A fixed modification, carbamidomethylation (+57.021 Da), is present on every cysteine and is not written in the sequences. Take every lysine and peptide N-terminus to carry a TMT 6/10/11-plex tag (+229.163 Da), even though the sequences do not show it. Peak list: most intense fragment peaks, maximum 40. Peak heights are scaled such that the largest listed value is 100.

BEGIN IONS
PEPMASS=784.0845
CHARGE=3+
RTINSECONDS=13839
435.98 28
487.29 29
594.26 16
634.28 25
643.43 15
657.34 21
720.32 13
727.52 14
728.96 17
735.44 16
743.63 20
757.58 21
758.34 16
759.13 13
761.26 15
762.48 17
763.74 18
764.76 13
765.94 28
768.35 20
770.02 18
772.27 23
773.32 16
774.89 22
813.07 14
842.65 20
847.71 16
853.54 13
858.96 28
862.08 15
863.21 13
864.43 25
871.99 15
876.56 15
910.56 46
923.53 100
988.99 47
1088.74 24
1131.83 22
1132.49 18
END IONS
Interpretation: INSVSSGLAEADLETFLQAR [90%]
Precursor mass error: -2.6 ppm | Intensity explained: 37% | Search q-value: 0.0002 | Order not fixed by the main ion series: I1-V4, S5-E10, A11-L13, Q18-A19
Assigned peaks: 487.29: y4 | 594.26: b10^2 | 634.28: y5 | 643.43: b4 | 735.44: y6 | 858.96: b15^2 | 864.43: y7 | 923.53: b16-H2O^2 | 988.99: b17^2 | 1088.74: b19^2

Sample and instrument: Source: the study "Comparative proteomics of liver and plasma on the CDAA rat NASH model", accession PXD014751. This one is from Rattus norvegicus. Enzyme used for proteolysis: trypsin. Fragmentation: CID; instrument: Orbitrap Fusion Lumos. The fragment scans are low resolution (about ±0.5 m/z).